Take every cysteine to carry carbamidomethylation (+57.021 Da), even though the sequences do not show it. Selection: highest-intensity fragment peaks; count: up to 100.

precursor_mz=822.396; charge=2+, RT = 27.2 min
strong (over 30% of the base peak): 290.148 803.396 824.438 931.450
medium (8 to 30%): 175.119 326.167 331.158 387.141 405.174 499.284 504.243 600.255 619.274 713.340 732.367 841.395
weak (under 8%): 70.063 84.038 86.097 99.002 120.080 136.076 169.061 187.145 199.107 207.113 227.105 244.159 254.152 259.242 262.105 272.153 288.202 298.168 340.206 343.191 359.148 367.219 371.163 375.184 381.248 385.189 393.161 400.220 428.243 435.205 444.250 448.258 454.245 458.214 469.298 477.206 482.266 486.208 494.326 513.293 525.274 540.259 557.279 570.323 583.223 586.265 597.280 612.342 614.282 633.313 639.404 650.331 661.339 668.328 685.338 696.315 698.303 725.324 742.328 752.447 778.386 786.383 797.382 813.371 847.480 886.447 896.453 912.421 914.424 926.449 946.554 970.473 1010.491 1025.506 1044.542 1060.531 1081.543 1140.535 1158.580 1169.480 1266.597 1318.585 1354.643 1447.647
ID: VPECNLQALDVDDR - very strong, 98%
Modified residues: only the fixed ones | Molecular formula: C67H110N20O26S | Calculated mass: 1642.7621 Da | Intensity explained: 55% | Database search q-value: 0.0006 | From protein: Ankyrin repeat domain-containing protein 55 (ANKRD55, Q3KP44) | Protein positions: 253-266 | Protein's organism: Homo sapiens | Observed mass: 1642.777 Da | Order not shown by the fragments: V1-P2
Assignments:
ion	m/z
y1	175.119
y2	290.148
y3	405.174
y4	504.243
y5	619.274
y6	732.367
y7	803.396
y8	931.450
y9	1044.542
y10	1158.580
y11	1318.585
y12	1447.647
b3	326.167
b4	486.208
b5	600.255
b6	713.340
b7	841.395
b8	912.421
b9	1025.506
b10	1140.535
b12	1354.643
y8-NH3	914.424
b5-NH3	583.223
b6-NH3	696.315
a6	685.338
p-H2O^2	813.371
internal PE-CO	199.107
internal PE	227.105
internal PECNLQ	742.328
P immonium	70.063
L/I immonium	86.097

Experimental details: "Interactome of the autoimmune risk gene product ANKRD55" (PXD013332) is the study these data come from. The sample comes from Homo sapiens. Experimental condition: strain: HEK293; material: cells; genotype: overexpression of FLAG-ANKRD55 isoform 001; extract: total protein extract, FLAG immunoprecipitate; method: nanoLC-MS/MS, LTQ Orbitrap XL, DDA CID. Digest: trypsin. Fragmented by CID.